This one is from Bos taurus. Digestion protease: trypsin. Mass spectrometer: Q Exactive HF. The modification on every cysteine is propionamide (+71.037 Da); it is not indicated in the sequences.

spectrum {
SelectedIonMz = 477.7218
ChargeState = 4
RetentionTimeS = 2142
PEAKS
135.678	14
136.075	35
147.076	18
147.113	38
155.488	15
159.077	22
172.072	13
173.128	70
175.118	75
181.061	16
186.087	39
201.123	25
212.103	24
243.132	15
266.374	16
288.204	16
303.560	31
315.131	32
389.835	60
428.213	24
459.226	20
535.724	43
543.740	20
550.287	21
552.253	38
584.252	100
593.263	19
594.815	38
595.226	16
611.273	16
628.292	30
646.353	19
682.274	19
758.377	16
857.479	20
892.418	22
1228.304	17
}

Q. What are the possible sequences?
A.
#1 NAELEAIPNSGM(ox)DHTHR: firm

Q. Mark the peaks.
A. y10^2 at 584.252, y1 at 175.118, y10^3 at 389.835, y9^2 at 535.724, b2 at 186.087, y10-CH4SO^2 at 552.253, b3 at 315.131, b6 at 628.292, b4 at 428.213, int. PN at 212.103, y4 at 550.287, b6-NH3 at 611.273, int. EL at 243.132

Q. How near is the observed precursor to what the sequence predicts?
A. Theoretical m/z = 477.7221, thus error = -0.6 ppm.

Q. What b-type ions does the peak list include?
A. b2, b3, b4 and b6.

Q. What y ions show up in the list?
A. y1, y4, y9 and y10.

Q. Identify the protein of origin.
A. Choline transporter-like protein (SLC44A1, A0AAA9T4C9), residues 99 to 115.